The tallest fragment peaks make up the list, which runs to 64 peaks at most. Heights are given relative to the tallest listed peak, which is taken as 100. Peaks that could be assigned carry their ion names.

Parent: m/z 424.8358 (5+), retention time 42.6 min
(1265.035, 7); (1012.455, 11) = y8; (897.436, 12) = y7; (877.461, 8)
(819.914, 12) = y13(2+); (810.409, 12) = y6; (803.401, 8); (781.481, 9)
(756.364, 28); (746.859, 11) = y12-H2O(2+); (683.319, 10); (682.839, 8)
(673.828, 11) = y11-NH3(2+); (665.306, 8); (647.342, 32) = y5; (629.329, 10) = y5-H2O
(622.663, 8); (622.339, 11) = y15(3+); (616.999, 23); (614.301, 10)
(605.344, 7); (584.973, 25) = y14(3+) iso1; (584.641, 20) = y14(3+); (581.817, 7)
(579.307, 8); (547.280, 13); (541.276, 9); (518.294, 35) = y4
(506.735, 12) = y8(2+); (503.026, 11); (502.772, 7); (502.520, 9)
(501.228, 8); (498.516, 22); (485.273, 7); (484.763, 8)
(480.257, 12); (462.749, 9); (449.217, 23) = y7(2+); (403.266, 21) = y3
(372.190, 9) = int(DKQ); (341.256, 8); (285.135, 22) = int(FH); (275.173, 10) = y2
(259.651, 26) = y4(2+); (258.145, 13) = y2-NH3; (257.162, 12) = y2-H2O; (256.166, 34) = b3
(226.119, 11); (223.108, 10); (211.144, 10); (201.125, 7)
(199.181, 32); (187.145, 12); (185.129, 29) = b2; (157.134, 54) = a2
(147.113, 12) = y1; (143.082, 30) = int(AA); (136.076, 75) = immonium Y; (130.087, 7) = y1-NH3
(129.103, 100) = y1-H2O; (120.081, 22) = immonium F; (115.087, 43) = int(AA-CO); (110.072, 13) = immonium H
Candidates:
1. LAALLKFHTLDSYEDKQK	very high
Precursor error: +5.3 ppm
Explained intensity: 69%
Organism: Homo sapiens
Precursor neutral mass: 2119.143 Da
Order not shown by the fragments: L1-A2, K6-L10

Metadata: Sample origin: Homo sapiens. Digestion protease: trypsin. Ion dissociation was performed by HCD.